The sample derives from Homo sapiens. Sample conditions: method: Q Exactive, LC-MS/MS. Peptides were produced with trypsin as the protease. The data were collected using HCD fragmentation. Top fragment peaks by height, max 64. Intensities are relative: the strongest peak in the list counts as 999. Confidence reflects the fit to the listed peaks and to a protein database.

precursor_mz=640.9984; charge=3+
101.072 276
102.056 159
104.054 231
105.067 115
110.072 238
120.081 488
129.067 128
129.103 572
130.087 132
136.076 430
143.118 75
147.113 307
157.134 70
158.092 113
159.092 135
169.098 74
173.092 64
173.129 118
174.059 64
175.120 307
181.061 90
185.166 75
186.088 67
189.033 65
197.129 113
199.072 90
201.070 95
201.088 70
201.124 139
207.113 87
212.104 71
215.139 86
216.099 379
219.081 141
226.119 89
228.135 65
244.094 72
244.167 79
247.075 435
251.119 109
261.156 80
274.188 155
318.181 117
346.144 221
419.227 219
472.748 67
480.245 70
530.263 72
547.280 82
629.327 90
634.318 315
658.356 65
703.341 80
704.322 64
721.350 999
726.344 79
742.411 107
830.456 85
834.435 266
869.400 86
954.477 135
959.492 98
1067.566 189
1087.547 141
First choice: MDVLKATAEQISSQTGNK, very strong, 99%
Mods: none | Elemental formula: C79H137N23O30S | Precursor mass error: +5.8 ppm | Matched intensity: 58% | Cleavages seen: 13 of 17 | Protein: 2,4-dienoyl-CoA reductase [(3E)-enoyl-CoA-producing], mitochondrial (DECR1, Q16698) | Position in protein: 93-110 | Taxon: Homo sapiens | Observed mass: 1919.973 Da | Order not shown by the fragments: M1-D2, L4-A6, T7-A8
Interpreted peaks: 101.072: immonium Q, 102.056: immonium E, 104.054: immonium M, 129.103: y(1)-18, 130.087: y(1)-17, 147.113: y(1), 173.092: internal-AT, 173.129: internal-IS-28, 201.088: internal-AE, 201.124: internal-IS, 216.099: internal-SQ, 219.081: a(2), 247.075: b(2), 261.156: y(2), 318.181: y(3), 346.144: b(3), 419.227: y(4), 472.748: y(9)-18^2, 480.245: b(9)^2, 530.263: y(5)-17, 547.280: y(5), 634.318: y(6), 658.356: b(6), 703.341: y(7)-18, 704.322: y(7)-17, 721.350: y(7), 830.456: b(8), 834.435: y(8), 959.492: b(9), 1087.547: b(10)